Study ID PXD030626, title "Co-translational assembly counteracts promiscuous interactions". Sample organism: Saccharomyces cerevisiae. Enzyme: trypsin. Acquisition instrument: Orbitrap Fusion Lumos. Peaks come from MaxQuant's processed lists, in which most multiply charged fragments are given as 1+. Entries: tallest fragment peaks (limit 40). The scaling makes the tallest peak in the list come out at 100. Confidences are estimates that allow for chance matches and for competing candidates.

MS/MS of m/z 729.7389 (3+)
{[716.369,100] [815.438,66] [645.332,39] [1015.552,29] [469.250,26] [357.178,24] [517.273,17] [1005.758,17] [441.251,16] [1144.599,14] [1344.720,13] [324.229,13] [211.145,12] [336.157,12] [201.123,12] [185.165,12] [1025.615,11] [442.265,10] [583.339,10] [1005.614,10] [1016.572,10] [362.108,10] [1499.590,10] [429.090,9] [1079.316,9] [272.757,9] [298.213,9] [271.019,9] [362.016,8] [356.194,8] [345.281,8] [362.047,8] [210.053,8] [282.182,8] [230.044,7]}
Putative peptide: TAYPLLALSLESLVAQINDR, very likely
Modified residues: none
Precursor error: +0.1 ppm
Matched intensity: 60%
Backbone bonds with an ion: 8 of 19
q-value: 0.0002
Taxon: Saccharomyces cerevisiae
Fragment ions:
ion	m/z
int LS	201.123
int PL	211.145
int LLA	298.213
int PLL	324.229
b3	336.157
int QIN	356.194
y4	517.273
y5	645.332
y6	716.369
y7	815.438
y9	1015.552
b10-H2O	1025.615
y10	1144.599
y12	1344.720